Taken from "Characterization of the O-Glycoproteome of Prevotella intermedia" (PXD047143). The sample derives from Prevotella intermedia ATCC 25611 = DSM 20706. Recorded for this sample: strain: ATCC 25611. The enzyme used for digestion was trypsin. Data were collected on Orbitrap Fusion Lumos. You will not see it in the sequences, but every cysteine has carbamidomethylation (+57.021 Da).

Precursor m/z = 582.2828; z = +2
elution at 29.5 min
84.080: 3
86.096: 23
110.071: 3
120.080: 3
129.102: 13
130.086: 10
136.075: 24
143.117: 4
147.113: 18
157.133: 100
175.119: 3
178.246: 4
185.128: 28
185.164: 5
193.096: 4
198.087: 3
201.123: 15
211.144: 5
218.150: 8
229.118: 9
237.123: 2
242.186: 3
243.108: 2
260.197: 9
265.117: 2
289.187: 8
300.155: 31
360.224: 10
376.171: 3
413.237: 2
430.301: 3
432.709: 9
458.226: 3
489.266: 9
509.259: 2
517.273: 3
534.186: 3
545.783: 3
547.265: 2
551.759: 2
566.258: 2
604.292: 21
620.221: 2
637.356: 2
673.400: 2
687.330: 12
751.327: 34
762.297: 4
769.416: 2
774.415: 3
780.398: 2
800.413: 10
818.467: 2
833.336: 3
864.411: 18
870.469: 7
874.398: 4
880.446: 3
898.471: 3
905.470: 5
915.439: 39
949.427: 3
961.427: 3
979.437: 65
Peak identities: y1 +K 147.113 | y2 +A 218.150 | y3 +A 289.187 | y4 +A 360.224 | y5 +E 489.266 | y6 +D 604.292 | y7 +M[Oxidation] 751.327 | y7(2+) 376.171 | y8 +L 864.411 | y8(2+) 432.709 | y9 +D 979.437 | b2 +AI 185.128 | b3 +D 300.155 | b4 +L 413.237 | y1-H2O 129.102 | y1-NH3 130.086 | y2-NH3 201.123 | y7-CH4SO 687.330 | y8-CH4SO 800.413 | y9-CH4SO 915.439 | y9-H2O 961.427 | a2 157.133 | internal ID 229.118 | immonium K-NH3 84.080 | immonium L/I 86.096
Leading candidate: AIDLM[Oxidation]DEAAAK (confidence 99%)
Chemical formula: C48H82N12O19S
Error: -2.5 ppm
Backbone bonds with an ion: 9 of 10
From protein: Chaperone protein ClpB (clpB, A0A2G9IGD8)
Position in protein: 388-398
Precursor neutral mass: 1162.551 Da
Residues whose order the peaks leave open: A1-I2